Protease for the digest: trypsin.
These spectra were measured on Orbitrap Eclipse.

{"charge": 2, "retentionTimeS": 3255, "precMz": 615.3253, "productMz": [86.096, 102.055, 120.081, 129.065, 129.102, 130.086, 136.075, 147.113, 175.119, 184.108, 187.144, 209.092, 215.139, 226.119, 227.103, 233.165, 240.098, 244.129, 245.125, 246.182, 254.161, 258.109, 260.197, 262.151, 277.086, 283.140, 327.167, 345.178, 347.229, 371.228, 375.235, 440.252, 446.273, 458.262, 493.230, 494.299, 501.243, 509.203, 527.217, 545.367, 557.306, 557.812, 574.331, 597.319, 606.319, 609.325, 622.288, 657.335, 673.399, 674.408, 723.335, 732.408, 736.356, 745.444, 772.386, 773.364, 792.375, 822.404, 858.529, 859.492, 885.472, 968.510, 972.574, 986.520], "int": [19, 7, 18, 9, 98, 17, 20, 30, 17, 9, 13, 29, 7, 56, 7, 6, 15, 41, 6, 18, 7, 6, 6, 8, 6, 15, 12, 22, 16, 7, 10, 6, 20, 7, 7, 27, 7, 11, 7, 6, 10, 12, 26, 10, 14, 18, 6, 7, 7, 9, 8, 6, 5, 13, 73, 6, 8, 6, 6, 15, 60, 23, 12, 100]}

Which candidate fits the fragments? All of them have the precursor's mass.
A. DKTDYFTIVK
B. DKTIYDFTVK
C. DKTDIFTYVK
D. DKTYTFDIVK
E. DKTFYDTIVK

Candidate B: DKTIYDFTVK. Counting the matched b and y ions gives 7 for A, 13 for B, 7 for C, 7 for D and 7 for E.

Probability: 99%
Peaks accounted for: y1+ = 147.11, y2+ = 246.18, y3+ = 347.23, y4+ = 494.30, y5+ = 609.33, y6+ = 772.39, y7+ = 885.47, y8+ = 986.52, y9++ = 557.81, b2+ = 244.13, b3+ = 345.18, b4+ = 458.26, b6+ = 736.36, y1-H2O+ = 129.10, y1-NH3+ = 130.09, y8-H2O+ = 968.51, b2-H2O+ = 226.12, b2-NH3+ = 227.10, b3-H2O+ = 327.17, b4-H2O+ = 440.25, p-H2O++ = 606.32, int(TI-CO) = 187.14, int(TI) = 215.14, int(TIYD) = 493.23, int(YDFT) = 527.22, L/I immonium = 86.10, F immonium = 120.08, Y immonium = 136.08